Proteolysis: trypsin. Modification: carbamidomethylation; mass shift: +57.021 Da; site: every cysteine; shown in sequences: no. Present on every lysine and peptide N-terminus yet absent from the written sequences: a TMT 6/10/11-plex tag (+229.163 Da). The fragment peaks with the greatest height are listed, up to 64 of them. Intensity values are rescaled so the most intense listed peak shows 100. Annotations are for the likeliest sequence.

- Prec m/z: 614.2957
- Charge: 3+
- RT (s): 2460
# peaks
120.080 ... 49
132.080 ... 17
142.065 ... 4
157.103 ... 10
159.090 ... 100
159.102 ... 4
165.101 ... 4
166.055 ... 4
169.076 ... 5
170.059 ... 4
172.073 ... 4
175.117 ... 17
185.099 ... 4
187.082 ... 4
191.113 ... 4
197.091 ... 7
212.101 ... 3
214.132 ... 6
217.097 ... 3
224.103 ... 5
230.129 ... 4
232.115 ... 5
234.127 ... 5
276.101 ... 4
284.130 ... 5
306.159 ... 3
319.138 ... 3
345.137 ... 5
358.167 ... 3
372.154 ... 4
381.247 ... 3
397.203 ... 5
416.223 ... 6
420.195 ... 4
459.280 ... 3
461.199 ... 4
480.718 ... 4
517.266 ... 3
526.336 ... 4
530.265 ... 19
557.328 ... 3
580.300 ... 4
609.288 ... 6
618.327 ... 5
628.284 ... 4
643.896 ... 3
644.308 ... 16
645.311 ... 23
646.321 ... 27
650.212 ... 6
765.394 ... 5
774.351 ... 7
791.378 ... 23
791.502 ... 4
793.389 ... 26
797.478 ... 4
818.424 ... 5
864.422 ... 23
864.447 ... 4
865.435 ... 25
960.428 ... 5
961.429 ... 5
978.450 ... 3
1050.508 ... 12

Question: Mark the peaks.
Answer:
- 175.117: y1 +R
- 416.223: y4 +PSG
- 530.265: y6 +GG
- 644.308: y7 +N
- 791.378: y8 +F
- 646.321: b4
- 793.389: b5 +F
- 864.422: b6 +A
- 1050.508: b7 +W
- 774.351: y8-NH3
- 960.428: y9-NH3
- 480.718: y9-NH3^2+
- 618.327: a4
- 765.394: a5
- 172.073: internal NG
- 212.101: internal GGP
- 319.138: internal FNG
- 120.080: immonium F
- 159.090: immonium W
- 961.429: y9-NH3 isotope

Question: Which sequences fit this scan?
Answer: ETGEFAWFNGGPSGR (0.99)

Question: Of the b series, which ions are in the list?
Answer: b4, b5, b6 and b7.

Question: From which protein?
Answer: Uncharacterized protein (HaLaN_13910, A0A699Z405, Haematococcus lacustris), residues 682 to 696.

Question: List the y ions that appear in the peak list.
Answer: y1, y4, y6, y7 and y8.